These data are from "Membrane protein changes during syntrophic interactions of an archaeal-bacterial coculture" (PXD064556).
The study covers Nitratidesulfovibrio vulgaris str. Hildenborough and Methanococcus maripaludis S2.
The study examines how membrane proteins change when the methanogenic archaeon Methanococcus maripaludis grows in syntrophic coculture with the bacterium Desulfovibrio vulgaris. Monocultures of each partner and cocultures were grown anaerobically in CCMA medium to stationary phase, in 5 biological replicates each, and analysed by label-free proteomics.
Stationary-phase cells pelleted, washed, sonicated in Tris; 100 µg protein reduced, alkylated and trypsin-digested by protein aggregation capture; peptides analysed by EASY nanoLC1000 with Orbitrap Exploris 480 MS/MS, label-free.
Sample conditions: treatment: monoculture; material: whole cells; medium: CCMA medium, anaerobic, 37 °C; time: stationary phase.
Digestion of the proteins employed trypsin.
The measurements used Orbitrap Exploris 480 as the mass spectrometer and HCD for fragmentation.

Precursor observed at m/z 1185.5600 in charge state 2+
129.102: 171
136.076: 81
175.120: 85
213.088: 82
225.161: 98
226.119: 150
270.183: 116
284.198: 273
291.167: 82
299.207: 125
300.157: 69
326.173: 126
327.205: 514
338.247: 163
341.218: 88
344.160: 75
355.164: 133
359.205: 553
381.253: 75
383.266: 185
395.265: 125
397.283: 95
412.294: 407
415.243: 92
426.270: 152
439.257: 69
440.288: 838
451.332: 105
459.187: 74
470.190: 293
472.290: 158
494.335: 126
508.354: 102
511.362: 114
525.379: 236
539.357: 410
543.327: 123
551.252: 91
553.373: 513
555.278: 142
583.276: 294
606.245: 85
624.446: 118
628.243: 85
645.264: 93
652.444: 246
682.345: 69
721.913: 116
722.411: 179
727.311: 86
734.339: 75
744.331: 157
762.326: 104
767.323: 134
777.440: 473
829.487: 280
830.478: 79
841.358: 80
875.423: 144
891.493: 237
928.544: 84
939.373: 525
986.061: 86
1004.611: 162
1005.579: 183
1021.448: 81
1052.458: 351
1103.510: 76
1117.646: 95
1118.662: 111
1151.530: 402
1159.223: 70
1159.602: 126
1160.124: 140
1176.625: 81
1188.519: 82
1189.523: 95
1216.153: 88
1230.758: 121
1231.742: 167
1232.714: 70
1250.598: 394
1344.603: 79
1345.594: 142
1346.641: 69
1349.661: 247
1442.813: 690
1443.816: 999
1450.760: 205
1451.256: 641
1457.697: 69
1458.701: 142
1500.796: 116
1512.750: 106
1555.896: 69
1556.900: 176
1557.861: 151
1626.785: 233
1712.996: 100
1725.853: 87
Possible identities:
1. NAGTDWVNYVVVIGDSEMESGK, probability 99%
Elemental formula: C102H156N26O37S
Precursor error: +8.8 ppm
Backbone bonds with an ion: 13 of 21
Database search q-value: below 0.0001
Protein: Threonine--tRNA ligase (thrS, Q6M057)
Stretches of unproven order: N1-T4, G14-D15, S16-E17, M18-E19, S20-K22
What each peak is: 291.167 (y3); 551.252 (y5); 767.323 (y7); 939.373 (y9); 1052.458 (y10); 1151.530 (y11); 1250.598 (y12); 1349.661 (y13); 1512.750 (y14); 1626.785 (y15); 1725.853 (y16); 344.160 (b4); 459.187 (b5); 645.264 (b6); 744.331 (b7); 1021.448 (b9); 129.102 (y1-18); 628.243 (b6-17); 727.311 (b7-17); 841.358 (b8-17); 136.076 (imm(Y))
Probable second peptide in the scan: GVIGLIVPQEDLPYTEDGVIPDLIINPHAIPSR (3+), giving 175.120 (y1); 270.183 (b3); 327.205 (b4); 359.205 (y3); 440.288 (b5); 472.290 (y4); 543.327 (y5); 553.373 (b6); 652.444 (b7); 777.440 (y7); 1117.646 (y10); 1442.813 (y13); 1555.896 (y14)